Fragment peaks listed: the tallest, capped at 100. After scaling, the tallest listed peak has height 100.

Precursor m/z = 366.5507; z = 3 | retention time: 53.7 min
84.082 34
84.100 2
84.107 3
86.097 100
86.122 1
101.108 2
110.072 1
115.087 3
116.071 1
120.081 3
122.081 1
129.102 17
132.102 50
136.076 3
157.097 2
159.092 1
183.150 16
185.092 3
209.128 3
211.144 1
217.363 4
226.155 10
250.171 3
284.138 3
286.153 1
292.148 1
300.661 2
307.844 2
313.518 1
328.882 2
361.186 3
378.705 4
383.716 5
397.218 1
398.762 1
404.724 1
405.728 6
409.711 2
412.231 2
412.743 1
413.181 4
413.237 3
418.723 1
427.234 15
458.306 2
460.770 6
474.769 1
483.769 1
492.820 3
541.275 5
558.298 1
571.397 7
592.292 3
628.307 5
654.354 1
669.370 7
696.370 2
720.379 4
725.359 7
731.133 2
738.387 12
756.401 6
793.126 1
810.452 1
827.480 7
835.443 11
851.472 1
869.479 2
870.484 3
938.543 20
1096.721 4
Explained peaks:
- 84.082: imm. K-NH3
- 86.097: imm. L/I
- 101.108: a1+
- 132.102: y1+
- 157.097: internal SP-CO
- 159.092: imm. W
- 183.150: internal PI-CO
- 185.092: internal SP
- 209.128: b2-NH3+
- 211.144: internal PI
- 226.155: b2+
- 284.138: internal PW
- 378.705: b6++
- 412.231: b3+
- 413.181: internal PWE
- 418.723: b7-NH3++
- 427.234: b7++
- 474.769: b8-H2O++
- 483.769: b8++
- 541.275: b4+
- 628.307: internal PWEKS
- 669.370: b5+
- 725.359: internal PWEKSP
- 738.387: b6-H2O+
- 756.401: b6+
- 835.443: b7-H2O+
Proposed peptide: KPWEKSPIL 0.99
Formula: C53H84N12O13 | Calculated mass: 1096.6281 Da | Precursor mass error: +2.0 ppm | Explained intensity: 68% | Bond coverage: 7 of 8 | From protein: Inhibitor of Bruton tyrosine kinase (IBTK, Q9P2D0)

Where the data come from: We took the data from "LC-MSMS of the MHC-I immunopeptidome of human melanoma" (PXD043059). The analysed material came from Homo sapiens. Recorded for this sample: extract: MHC class I immunoprecipitated peptides. Undigested sample; no protease applied. The spectra were recorded on orbitrap.